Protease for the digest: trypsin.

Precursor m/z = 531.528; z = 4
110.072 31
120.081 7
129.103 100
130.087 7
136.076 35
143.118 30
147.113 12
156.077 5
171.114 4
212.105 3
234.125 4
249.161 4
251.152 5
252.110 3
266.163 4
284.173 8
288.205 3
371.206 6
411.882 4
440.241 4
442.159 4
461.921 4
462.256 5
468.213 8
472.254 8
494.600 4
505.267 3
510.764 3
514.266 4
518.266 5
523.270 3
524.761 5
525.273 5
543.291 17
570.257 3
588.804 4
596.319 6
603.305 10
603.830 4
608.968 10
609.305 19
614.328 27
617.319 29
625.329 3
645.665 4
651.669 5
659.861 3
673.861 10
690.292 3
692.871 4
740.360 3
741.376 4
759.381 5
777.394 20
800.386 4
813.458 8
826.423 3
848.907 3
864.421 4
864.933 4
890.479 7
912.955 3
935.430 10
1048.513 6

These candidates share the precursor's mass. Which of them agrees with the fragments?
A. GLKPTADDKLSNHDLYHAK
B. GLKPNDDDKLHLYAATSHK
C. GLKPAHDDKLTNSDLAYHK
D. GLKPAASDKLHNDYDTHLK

B; GLKPNDDDKLHLYAATSHK. Totals of matched b and y ions: 8 for A, 21 for B, 10 for C and 6 for D.

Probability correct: 99%
Peak identities: immonium H = 110.07, y1-H2O = 129.10, y1-NH3 = 130.09, immonium Y = 136.08, a2 = 143.12, y1 = 147.11, b2 = 171.11, internal PN = 212.11, internal LH = 251.15, y2-H2O = 266.16, y2 = 284.17, y3 = 371.21, b11^3+ = 411.88, internal PNDD = 442.16, y12^3+ = 461.92, y12^3+ M+1 = 462.26, y4 = 472.25, y9-H2O^2+ = 505.27, y9^2+ = 514.27, y5 = 543.29, y6-H2O = 596.32, y16^3+ = 608.97, y16^3+ M+1 = 609.31, y6 = 614.33, b11^2+ = 617.32, b6 = 625.33, y17^3+ = 651.67, b12^2+ = 673.86, b7 = 740.36, y13-NH3^2+ = 741.38, y7-H2O = 759.38, y7 = 777.39, b15^2+ = 826.42, y15^2+ = 864.42, y8 = 890.48, y16^2+ = 912.96